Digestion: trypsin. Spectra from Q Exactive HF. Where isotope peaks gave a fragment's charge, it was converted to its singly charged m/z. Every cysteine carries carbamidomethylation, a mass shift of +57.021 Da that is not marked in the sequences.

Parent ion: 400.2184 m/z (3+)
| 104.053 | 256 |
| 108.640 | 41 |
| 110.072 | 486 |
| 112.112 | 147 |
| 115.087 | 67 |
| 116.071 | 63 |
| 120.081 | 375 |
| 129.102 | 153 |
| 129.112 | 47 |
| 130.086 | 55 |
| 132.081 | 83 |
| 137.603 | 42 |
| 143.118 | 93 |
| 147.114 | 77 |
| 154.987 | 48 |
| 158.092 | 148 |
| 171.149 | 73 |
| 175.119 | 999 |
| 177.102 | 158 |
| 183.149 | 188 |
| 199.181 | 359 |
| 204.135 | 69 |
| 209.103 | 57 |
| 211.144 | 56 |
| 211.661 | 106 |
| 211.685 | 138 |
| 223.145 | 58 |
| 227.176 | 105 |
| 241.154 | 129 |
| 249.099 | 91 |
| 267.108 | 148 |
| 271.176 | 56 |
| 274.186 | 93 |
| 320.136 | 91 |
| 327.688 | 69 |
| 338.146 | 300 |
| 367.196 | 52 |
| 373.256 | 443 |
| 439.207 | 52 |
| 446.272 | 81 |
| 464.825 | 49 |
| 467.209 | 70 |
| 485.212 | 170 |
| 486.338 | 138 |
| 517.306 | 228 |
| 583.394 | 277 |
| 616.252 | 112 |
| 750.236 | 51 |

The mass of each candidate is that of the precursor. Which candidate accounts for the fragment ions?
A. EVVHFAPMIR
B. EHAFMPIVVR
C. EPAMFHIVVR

B = EHAFMPIVVR. Count of matched b and y ions: 1 for A, 9 for B and 4 for C.

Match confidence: 0.99
Matched peaks:
ion	m/z
y1	175.119
y2	274.186
y3	373.256
y4	486.338
y5	583.394
b2	267.108
b3	338.146
b4	485.212
b5	616.252
y1-NH3	158.092
b2-H2O	249.099
b3-H2O	320.136
b4-H2O	467.209
int. PI-CO	183.149
int. HA	209.103
int. PI	211.144
immonium M	104.053
immonium H	110.072
immonium F	120.081
immonium R	129.112